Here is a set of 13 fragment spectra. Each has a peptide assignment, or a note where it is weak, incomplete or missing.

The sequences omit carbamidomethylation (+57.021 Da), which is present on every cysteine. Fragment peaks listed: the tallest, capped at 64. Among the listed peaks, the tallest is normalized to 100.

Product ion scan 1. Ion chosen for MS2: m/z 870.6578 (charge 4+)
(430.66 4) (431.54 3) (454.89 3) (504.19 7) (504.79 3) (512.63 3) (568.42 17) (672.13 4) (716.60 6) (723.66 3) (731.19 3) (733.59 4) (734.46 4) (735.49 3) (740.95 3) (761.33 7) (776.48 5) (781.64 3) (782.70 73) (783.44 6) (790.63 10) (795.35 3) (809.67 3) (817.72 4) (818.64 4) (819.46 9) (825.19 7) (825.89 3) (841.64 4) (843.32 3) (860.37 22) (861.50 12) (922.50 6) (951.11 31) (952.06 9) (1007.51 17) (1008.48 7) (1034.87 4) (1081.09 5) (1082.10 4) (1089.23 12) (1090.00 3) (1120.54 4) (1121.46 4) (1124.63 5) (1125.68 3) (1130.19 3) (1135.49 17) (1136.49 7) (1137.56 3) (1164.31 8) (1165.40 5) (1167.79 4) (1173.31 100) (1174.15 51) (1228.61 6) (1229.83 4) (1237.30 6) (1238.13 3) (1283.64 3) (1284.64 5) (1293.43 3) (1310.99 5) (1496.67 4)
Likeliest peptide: FRCPEAVFQPSFLGM(ox)ESSGIHETTYNSIMK
Conf.: low, 50%
Next best: FRCPEAVFQPSFLGMESSGIHETTYNSIM(ox)K - low, 40%
The fragments leave the site open.
Explained peaks (best match):
922.50 y16^2+
951.11 y17^2+
1081.09 y19^2+
1124.63 y20^2+
1173.31 y21^2+
782.70 y21^3+
1237.30 y22^2+
761.33 b6
860.37 b7
1135.49 b9
568.42 b9^2+
790.63 b13^2+
1164.31 y21-H2O^2+
843.32 b7-NH3
1007.51 b8 or y18^2+
861.50 b7 isotope
1136.49 b9 isotope

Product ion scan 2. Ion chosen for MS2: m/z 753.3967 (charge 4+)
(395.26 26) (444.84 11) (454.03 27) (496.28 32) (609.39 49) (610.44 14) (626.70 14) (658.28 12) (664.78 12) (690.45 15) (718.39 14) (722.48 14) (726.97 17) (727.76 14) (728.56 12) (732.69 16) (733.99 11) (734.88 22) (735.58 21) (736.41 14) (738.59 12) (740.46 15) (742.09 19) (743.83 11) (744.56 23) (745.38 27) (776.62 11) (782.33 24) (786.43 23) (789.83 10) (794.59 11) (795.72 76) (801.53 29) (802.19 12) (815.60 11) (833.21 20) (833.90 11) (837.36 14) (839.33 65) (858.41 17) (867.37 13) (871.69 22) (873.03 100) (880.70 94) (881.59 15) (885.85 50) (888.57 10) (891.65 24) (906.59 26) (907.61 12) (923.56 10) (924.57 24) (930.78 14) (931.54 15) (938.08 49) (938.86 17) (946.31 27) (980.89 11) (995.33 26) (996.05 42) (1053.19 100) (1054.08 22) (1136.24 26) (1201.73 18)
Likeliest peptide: KQDLPLVIDADGLHMITEDPSIITGYR
Conf.: very high, 99%
Next best: none close
Calculated monoisotopic mass: 3009.5481 Da
From protein: ATP-dependent (S)-NAD(P)H-hydrate dehydratase (A0A8W8LG65)
Order not shown by the fragments: K1-V7, I8-D19, P20-S21, G25-R27
Explained peaks:
395.26 y3
496.28 y4
609.39 y5
722.48 y6
906.59 y8
794.59 b7
1201.73 b22^2+
839.33 b23^3+
873.03 b24^3+
888.57 y8-H2O
880.70 b16^2+ or y24^3+
610.44 y5 isotope

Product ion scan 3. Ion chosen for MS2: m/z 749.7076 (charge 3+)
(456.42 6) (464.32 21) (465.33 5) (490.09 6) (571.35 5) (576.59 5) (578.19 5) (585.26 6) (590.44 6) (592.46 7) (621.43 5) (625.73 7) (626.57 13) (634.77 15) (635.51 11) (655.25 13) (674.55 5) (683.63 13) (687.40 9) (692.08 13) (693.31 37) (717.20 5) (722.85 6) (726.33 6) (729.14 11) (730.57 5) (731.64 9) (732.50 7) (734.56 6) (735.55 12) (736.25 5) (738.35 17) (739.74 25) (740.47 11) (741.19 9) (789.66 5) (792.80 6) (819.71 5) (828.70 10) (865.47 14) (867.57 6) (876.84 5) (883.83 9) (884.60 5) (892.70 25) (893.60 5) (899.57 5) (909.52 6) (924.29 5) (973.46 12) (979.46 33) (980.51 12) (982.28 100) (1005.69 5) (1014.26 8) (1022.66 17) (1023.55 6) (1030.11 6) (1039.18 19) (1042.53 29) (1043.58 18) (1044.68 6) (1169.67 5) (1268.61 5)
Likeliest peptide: GLNPNTTDKDLVNLCQPYGK
Conf.: high, 90%
Next best: none close
Calculated monoisotopic mass: 2246.1001 Da
Order not shown by the fragments: G1-L2, P4-L11, L14-C15, P17-Y18, G19-K20
Explained peaks:
464.32 y4
592.46 y5
865.47 y7
979.46 y8
982.28 y17^2+
655.25 y17^3+
1039.18 y18^2+
693.31 y18^3+
1169.67 b11
1268.61 b12
634.77 b12^2+
692.08 b13^2+
828.70 b15^2+
892.70 b16^2+
1022.66 b18^2+
465.33 y4 isotope
980.51 y8 isotope

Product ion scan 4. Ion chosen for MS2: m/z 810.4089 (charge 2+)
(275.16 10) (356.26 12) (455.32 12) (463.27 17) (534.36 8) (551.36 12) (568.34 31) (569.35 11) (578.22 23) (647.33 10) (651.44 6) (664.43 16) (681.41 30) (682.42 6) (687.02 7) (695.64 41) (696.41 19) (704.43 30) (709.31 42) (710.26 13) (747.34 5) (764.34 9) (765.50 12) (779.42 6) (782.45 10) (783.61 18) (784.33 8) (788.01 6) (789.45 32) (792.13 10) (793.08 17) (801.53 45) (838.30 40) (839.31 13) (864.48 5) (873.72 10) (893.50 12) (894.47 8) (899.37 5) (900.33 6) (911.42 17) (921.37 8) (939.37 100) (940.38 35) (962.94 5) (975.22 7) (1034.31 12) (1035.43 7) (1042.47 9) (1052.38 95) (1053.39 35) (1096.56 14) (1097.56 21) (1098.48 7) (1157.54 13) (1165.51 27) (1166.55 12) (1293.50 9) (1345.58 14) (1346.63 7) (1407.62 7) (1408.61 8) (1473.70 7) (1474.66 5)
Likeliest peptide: VINQLLTEMDGMGAK
Conf.: very high, 99%
Next best: none close
Calculated monoisotopic mass: 1618.8059 Da
Order not shown by the fragments: V1-I2, G11-M12, G13-A14
Explained peaks:
275.16 y3
463.27 y5
578.22 y6
709.31 y7
838.30 y8
939.37 y9
1052.38 y10
1165.51 y11
1293.50 y12
647.33 y12^2+
1407.62 y13
704.43 y13^2+
455.32 b4
568.34 b5
681.41 b6
782.45 b7
911.42 b8
1042.47 b9
1157.54 b10
1345.58 b12
1473.70 b14
921.37 y9-H2O
551.36 b5-NH3
664.43 b6-NH3
764.34 b7-H2O
765.50 b7-NH3
893.50 b8-H2O
801.53 precursor-H2O^2+
569.35 b5 isotope
682.42 b6 isotope
710.26 y7 isotope
839.31 y8 isotope
940.38 y9 isotope
1053.39 y10 isotope
1166.55 y11 isotope
1346.63 b12 isotope
1408.61 y13 isotope
1474.66 b14 isotope

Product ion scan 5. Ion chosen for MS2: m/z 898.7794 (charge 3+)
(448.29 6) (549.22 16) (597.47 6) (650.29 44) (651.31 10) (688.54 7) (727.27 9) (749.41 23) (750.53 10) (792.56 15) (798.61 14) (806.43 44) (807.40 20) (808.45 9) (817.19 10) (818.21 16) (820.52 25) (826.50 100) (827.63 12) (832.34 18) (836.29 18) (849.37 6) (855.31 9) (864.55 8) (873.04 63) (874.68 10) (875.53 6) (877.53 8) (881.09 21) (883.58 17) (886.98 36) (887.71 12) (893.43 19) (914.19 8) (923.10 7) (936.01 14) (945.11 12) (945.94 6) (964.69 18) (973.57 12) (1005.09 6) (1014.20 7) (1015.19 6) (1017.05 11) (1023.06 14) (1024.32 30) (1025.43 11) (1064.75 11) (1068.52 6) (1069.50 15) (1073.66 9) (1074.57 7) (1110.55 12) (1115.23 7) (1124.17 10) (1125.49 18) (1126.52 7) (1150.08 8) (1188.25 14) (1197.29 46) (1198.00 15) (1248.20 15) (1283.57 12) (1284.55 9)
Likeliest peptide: LSTPTYGDLNHLVSATMSGVTTCLR
Conf.: high, 90%
Next best: none close
Calculated monoisotopic mass: 2693.3153 Da
From protein: Tubulin beta chain (CGI_10010163, K1PN21)
Order not shown by the fragments: L1-S2, P4-N10, H11-V13, S14-A15, C23-R25
Explained peaks:
448.29 y3
549.22 y4
650.29 y5
749.41 y6
806.43 y7
893.43 y8
1024.32 y9
1125.49 y10
1283.57 y12
817.19 y15^2+
1197.29 y22^2+
798.61 y22^3+
832.34 y23^3+
945.11 b18^2+
973.57 b19^2+
1023.06 b20^2+
1073.66 b21^2+
1124.17 b22^2+
936.01 b18-H2O^2+
1014.20 b20-H2O^2+
1115.23 b22-H2O^2+
651.31 y5 isotope
750.53 y6 isotope
1025.43 y9 isotope
1126.52 y10 isotope
1284.55 y12 isotope

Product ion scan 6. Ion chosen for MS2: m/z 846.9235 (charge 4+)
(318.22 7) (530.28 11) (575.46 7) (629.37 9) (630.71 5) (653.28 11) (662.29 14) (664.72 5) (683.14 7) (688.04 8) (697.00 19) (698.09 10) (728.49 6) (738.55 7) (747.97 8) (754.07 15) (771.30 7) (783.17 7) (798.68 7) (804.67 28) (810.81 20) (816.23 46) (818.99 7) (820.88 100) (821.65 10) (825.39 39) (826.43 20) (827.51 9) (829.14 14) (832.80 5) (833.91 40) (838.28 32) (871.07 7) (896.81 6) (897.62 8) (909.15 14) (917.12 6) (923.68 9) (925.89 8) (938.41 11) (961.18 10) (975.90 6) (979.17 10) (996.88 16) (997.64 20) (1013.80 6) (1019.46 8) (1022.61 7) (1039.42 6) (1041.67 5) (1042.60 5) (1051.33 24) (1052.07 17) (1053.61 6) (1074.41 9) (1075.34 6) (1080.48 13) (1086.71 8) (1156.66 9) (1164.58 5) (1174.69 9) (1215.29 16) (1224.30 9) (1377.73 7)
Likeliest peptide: YNDVTHIGYTDLPSRLPTQSSTLYSNNISK
Conf.: very high, 99%
Next best: none close
Calculated monoisotopic mass: 3383.6634 Da
From protein: NAD(P) transhydrogenase, mitochondrial (CGI_10012611, K1QU53)
Order not shown by the fragments: Y1-G8, Y9-T10, P13-L16, P17-Q19, N26-I28
Explained peaks:
575.46 y5
662.29 y6
825.39 y7
938.41 y8
1039.42 y9
996.88 y18^2+
1053.61 y19^2+
829.14 y22^3+
1164.58 b10
923.68 b16^2+
1086.71 b19^2+
1224.30 b22^2+
1051.33 b28^3+
1080.48 b29^3+
1215.29 b22-H2O^2+
697.00 b12^2+ or y19-H2O^3+
826.43 y7 isotope

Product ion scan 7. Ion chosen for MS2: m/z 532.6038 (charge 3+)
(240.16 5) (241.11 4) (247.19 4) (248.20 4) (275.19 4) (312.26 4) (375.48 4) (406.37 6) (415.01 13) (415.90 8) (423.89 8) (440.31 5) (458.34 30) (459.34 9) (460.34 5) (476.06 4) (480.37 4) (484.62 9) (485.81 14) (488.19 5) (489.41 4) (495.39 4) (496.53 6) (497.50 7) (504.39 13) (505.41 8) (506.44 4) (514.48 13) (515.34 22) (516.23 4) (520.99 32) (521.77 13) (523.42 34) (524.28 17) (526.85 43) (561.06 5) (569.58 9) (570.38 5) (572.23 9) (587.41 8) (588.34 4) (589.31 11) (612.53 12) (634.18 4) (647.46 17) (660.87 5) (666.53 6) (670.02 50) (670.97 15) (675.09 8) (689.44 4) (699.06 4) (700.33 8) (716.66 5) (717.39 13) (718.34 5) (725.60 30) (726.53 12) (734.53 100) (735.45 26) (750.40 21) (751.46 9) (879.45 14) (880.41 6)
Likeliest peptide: KEAMEKEYEPLTK
Conf.: very high, 99%
Next best: none close
Calculated monoisotopic mass: 1594.7913 Da
Order not shown by the fragments: A3-E5, P10-L11, T12-K13
Explained peaks:
248.20 y2
458.34 y4
587.41 y5
750.40 y6
879.45 y7
504.39 y8^2+
670.02 y11^2+
734.53 y12^2+
589.31 b5
717.39 b6
572.23 b5-NH3
700.33 b6-NH3
725.60 b12^2+ or y12-H2O^2+
526.85 precursor-H2O^3+
459.34 y4 isotope
588.34 y5 isotope
718.34 b6 isotope
751.46 y6 isotope
880.41 y7 isotope

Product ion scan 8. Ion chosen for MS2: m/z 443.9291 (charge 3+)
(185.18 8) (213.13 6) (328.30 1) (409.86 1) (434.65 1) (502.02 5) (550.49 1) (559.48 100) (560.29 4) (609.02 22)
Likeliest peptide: IVDLASLDSIRK
Conf.: high, 90%
Next best: none close
Calculated monoisotopic mass: 1328.7664 Da
Order not shown by the fragments: L4-K12
Explained peaks:
502.02 y9^2+
559.48 y10^2+
609.02 y11^2+
213.13 b2
185.18 a2

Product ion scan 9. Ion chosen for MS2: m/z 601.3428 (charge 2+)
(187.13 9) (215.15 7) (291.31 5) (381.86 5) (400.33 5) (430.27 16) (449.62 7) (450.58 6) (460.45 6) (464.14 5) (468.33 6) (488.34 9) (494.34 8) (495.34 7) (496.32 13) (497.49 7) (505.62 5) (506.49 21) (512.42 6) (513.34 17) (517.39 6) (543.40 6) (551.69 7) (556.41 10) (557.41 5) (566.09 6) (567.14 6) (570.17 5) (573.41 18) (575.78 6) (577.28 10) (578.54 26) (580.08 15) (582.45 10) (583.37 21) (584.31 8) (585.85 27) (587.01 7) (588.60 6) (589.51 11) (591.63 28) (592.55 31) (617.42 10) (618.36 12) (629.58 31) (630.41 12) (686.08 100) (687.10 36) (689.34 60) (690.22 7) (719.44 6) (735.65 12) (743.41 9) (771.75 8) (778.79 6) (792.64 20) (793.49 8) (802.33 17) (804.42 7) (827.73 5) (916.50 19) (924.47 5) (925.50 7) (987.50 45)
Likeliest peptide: TLANIADVLGSK
Conf.: very high, 99%
Next best: none close
Calculated monoisotopic mass: 1200.6714 Da
Order not shown by the fragments: T1-L2, D7-K12
Explained peaks:
618.36 y6
689.34 y7
802.33 y8
916.50 y9
987.50 y10
494.34 y10^2+
215.15 b2
400.33 b4
513.34 b5
496.32 b5-NH3
187.13 a2
592.55 precursor-H2O^2+
690.22 y7 isotope

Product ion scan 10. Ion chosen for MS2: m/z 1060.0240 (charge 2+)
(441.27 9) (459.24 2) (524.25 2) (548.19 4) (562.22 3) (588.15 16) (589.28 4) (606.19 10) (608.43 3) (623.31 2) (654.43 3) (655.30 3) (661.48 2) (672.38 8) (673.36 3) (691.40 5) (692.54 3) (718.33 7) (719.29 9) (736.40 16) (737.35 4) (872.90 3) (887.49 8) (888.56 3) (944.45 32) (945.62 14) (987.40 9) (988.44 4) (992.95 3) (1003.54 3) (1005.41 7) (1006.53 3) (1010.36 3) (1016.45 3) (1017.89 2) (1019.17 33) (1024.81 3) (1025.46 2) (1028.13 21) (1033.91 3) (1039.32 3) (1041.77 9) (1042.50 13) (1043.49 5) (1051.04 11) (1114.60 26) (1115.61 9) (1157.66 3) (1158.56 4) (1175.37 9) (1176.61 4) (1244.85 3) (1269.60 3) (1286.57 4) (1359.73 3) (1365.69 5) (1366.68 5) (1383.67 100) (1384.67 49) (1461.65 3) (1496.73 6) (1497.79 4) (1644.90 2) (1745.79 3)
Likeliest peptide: QM(ox)VTM(ox)IPGDGIGPEISQSVK
Conf.: high, 90%
Next best: none close
Calculated monoisotopic mass: 2118.0337 Da
Order not shown by the fragments: Q1-V3, T4-M5, G8-D9, G10-I11, P13-E14, S16-K20
Explained peaks:
548.19 y5
661.48 y6
887.49 y8
944.45 y9
1114.60 y11
1286.57 y13
1383.67 y14
1496.73 y15
872.90 y17^2+
623.31 b5
736.40 b6
1005.41 b9
1175.37 b11
1269.60 y13-NH3
1365.69 y14-H2O
459.24 b4-NH3
606.19 b5-NH3
718.33 b6-H2O
719.29 b6-NH3
987.40 b9-H2O
1158.56 b11-NH3
1051.04 precursor-H2O^2+
737.35 b6 isotope
888.56 y8 isotope
945.62 y9 isotope
1006.53 b9 isotope
1115.61 y11 isotope
1384.67 y14 isotope
1497.79 y15 isotope

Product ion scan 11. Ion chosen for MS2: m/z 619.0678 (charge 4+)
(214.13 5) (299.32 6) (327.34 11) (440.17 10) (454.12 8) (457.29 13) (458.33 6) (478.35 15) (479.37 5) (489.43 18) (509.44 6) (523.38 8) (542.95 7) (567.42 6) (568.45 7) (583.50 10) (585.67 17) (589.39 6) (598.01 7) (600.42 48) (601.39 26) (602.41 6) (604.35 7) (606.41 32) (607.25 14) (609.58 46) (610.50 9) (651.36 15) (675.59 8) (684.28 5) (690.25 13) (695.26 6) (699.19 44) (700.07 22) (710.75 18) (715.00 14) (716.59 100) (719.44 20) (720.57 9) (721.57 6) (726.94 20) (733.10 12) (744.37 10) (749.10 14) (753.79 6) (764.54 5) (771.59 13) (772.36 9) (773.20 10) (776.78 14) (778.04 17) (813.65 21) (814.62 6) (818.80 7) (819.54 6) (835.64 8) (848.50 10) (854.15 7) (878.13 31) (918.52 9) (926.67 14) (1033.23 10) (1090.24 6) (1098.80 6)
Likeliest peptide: AAAIPVVSQDDKTAEEEIQSLMK
Conf.: very high, 99%
Next best: none close
Calculated monoisotopic mass: 2472.2418 Da
Order not shown by the fragments: P5-V6, S8-E15, S20-L21, M22-K23
Explained peaks:
478.35 y4
606.41 y5
719.44 y6
848.50 y7
489.43 y8^2+
926.67 y16^2+
651.36 y17^3+
716.59 y19^3+
778.04 y21^3+
214.13 b3
327.34 b4
523.38 b6
749.10 b15^2+
813.65 b16^2+
878.13 b17^2+
1098.80 b21^2+
604.35 b7-H2O
675.59 b14-H2O^2+
1033.23 b20-H2O^2+
299.32 a4
479.37 y4 isotope
607.25 y5 isotope
720.57 y6 isotope

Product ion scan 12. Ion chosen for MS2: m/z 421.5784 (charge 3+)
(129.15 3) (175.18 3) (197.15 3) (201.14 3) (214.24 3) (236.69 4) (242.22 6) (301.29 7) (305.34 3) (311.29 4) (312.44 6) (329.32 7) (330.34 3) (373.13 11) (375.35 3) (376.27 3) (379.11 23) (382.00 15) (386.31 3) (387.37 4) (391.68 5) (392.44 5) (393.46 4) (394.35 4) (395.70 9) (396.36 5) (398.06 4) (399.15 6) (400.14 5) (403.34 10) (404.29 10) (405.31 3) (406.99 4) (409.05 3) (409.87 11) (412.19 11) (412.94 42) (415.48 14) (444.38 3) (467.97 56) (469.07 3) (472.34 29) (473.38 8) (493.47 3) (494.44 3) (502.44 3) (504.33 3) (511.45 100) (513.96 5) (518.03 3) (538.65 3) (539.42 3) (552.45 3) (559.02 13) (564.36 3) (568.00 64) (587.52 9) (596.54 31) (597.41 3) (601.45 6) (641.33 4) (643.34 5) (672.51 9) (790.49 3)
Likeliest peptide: AGLSPLDHALIR
Conf.: very high, 98%
Next best: none close
Calculated monoisotopic mass: 1261.7143 Da
Order not shown by the fragments: P5-H8, A9-I11
Explained peaks:
175.18 y1
472.34 y4
467.97 y8^2+
511.45 y9^2+
568.00 y10^2+
379.11 y10^3+
596.54 y11^2+
129.15 b2
242.22 b3
329.32 b4
559.02 y10-H2O^2+
587.52 y11-H2O^2+
214.24 a3
473.38 y4 isotope

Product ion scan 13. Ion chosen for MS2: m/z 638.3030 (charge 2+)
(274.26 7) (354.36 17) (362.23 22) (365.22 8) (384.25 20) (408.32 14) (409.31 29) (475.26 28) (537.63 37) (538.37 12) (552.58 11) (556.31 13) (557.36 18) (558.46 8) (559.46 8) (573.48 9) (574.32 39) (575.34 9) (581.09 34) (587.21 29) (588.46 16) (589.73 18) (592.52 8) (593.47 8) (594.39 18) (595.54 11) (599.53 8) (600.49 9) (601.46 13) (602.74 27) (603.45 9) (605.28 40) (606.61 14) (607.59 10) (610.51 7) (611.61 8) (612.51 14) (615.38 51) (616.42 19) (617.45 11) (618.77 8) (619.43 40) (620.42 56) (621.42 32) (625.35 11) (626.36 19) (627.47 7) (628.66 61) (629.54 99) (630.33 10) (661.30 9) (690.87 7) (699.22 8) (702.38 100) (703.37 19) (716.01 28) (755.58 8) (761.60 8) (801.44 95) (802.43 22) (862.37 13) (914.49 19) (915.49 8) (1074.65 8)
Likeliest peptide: NSCIVSPDAGGAK
Conf.: high, 90%
Next best: none close
Calculated monoisotopic mass: 1274.5925 Da
Order not shown by the fragments: N1-S2, P7-K13
Explained peaks:
615.38 y7
702.38 y8
801.44 y9
914.49 y10
1074.65 y11
537.63 y11^2+
362.23 b3
475.26 b4
574.32 b5
661.30 b6
556.31 b5-H2O
557.36 b5-NH3
629.54 precursor-H2O^2+
558.46 b5-NH3 isotope
575.34 b5 isotope
616.42 y7 isotope
703.37 y8 isotope
802.43 y9 isotope
915.49 y10 isotope

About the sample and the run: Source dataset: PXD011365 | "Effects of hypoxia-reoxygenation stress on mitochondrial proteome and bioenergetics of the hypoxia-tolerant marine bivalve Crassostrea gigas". The sample is from Magallana gigas. The protease used was trypsin. Expect fragment mass errors of up to 0.5 m/z.